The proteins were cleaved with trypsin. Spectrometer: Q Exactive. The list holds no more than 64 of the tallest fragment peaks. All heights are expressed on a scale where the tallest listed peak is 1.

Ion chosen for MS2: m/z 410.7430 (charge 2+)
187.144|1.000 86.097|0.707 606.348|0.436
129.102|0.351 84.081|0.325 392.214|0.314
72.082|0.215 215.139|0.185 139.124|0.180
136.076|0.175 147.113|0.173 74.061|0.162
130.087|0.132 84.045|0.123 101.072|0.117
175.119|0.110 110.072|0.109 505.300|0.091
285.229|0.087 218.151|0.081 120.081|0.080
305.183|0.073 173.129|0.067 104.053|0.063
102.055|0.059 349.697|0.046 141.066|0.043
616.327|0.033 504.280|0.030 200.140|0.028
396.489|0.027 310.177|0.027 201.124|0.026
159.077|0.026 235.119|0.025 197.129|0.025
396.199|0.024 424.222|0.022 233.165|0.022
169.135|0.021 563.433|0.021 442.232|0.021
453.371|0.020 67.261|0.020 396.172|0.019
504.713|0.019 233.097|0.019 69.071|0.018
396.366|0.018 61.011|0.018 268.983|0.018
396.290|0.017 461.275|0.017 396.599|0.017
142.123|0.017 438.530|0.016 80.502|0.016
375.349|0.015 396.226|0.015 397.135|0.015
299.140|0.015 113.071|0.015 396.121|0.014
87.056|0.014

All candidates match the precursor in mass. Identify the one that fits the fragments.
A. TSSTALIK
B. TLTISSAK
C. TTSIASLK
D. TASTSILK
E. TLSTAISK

Answer: B

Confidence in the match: 0.99
Annotation: y1 +K = 147.113, y2 +A = 218.151, y3 +S = 305.183, y4 +S = 392.214, y5 +I = 505.300, y6 +T = 606.348, b2 +TL = 215.139, y1-H2O = 129.102, y1-NH3 = 130.087, y2-H2O = 200.140, y2-NH3 = 201.124, b2-H2O = 197.129, a1 = 74.061, a2 = 187.144, internal SA-H2O = 141.066, internal SA = 159.077, Imm-K-NH3 = 84.081, Imm-L/I = 86.097